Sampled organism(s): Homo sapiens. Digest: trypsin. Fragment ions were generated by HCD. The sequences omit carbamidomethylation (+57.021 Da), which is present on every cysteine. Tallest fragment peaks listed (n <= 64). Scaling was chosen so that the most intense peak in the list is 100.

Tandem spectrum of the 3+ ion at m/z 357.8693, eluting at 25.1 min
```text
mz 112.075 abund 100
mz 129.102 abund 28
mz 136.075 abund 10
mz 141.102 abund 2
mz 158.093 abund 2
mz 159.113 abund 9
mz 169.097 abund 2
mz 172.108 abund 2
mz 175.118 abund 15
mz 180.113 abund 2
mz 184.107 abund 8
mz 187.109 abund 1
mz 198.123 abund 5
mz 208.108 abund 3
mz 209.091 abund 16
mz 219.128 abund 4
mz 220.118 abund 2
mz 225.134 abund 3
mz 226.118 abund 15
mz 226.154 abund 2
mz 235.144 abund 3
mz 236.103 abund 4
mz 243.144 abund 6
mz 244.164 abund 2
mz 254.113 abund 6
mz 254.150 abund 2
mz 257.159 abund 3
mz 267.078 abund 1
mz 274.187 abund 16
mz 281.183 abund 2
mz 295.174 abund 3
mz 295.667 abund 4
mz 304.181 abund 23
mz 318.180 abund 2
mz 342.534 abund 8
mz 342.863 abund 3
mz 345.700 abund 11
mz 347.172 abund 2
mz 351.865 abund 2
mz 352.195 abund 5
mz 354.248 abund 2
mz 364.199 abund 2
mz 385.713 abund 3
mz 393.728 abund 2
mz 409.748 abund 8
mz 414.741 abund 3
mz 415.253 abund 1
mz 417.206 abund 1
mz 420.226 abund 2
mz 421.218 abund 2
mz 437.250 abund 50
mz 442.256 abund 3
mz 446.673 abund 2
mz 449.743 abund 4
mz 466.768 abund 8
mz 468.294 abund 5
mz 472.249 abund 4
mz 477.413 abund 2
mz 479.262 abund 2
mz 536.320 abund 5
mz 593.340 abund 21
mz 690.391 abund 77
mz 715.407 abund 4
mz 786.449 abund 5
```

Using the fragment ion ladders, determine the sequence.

In neutral form, the 3+ precursor at m/z 357.8693 has a mass of 1070.586 Da.

Here is the y series, read from the C-terminus and starting from water plus a proton (19.018):
y1 175.118: +156.100 = R
y2 274.187: +99.069 = V
y3 437.250: +163.063 = Y
y4 536.320: +99.070 = V
y5 593.340: +57.020 = G
y6 690.391: +97.051 = P
How far from the last y ion to MH+? 381.20 = a gap, left open

The b-ion series, read from the N-terminus, with a start of 1.007 (one proton):
b? 254.113: +253.106 = a gap, left open
b? 479.262: +225.149 = a gap that may be K + P (this step gives no order)

Given the precursor mass, the b ion at 254.113 and the y ion at 690.391 break bonds that are 128.10 apart: K

Sequence with mass gaps: [gap 253.106]KPGVYVR.

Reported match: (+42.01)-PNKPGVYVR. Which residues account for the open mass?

Gap 253.106 -> (+42.01)-PN (253.106)
The whole peptide comes to 1070.587 Da, against 1070.586 measured.

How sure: confident
Matched peaks: {"175.118": "y1", "274.187": "y2", "437.250": "y3", "219.128": "y3 2+", "536.320": "y4", "593.340": "y5", "690.391": "y6", "345.700": "y6 2+", "409.748": "y7 2+", "466.768": "y8 2+", "254.113": "b2", "479.262": "b4", "318.180": "b6 2+", "158.093": "y1-NH3", "257.159": "y2-NH3", "420.226": "y3-NH3", "236.103": "b2-H2O", "364.199": "b3-H2O", "112.075": "a1", "226.118": "a2", "351.865": "precursor-H2O 3+", "352.195": "precursor-NH3 3+", "226.154": "int KP", "243.144": "int NK", "254.150": "int PGV", "136.075": "Y immonium"}